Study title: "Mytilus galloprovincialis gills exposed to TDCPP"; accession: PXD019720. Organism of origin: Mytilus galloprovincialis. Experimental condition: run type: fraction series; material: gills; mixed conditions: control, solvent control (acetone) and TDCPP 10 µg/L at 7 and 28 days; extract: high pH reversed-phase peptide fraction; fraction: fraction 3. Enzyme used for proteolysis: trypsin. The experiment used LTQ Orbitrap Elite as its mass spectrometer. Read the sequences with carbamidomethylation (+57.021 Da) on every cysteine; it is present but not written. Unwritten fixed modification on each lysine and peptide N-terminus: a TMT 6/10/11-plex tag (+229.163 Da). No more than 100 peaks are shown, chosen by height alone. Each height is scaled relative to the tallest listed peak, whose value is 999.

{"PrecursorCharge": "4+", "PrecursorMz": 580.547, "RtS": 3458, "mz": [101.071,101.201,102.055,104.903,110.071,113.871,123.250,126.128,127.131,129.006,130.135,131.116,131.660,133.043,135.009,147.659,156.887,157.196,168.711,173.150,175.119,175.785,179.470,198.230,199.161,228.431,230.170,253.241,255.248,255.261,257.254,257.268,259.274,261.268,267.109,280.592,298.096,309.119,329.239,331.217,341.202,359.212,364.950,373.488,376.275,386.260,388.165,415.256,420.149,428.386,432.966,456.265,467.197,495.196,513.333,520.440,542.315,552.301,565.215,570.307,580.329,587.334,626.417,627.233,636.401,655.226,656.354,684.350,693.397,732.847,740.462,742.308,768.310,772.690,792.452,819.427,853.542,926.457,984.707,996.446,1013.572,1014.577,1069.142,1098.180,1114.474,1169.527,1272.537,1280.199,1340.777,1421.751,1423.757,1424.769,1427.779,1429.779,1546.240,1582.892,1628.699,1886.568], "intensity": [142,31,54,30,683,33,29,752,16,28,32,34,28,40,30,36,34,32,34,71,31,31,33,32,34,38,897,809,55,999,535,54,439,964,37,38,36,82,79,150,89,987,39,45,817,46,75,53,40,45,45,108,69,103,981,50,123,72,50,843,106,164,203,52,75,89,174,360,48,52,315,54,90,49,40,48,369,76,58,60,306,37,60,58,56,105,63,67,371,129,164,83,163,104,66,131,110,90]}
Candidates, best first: {"EPNNQGGNEHCINIHK": "99%"}
Mods: only the fixed ones
Elemental formula: C91[13C]8H157N29[15N]2O31S
Calculated mass: 2318.1592 Da
Explained intensity: 52%
Taxon: Mytilus galloprovincialis
Observed mass: 2318.159 Da
Residues the ladder does not order: Q5-G7, N8-E9
Peak labels: 359.212 b1, 513.333 y2, 230.170 intact tag, 570.307 b3, 376.275 y1, 126.128 tag reporter, 110.071 H immonium, 853.542 y5, 684.350 b4, 740.462 y4, 1013.572 y6, 626.417 y3, 656.354 a4, 331.217 a1, 101.071 Q immonium, 542.315 a3, 456.265 b2, 1169.527 b9, 926.457 b7, 388.165 internal-CIN, 552.301 b3-H2O, 102.055 E immonium, 133.043 C(cam) immonium, 1014.577 y6 isotope, 267.109 internal-EH, 298.096 internal-HC, 130.135 tag reporter, 127.131 tag reporter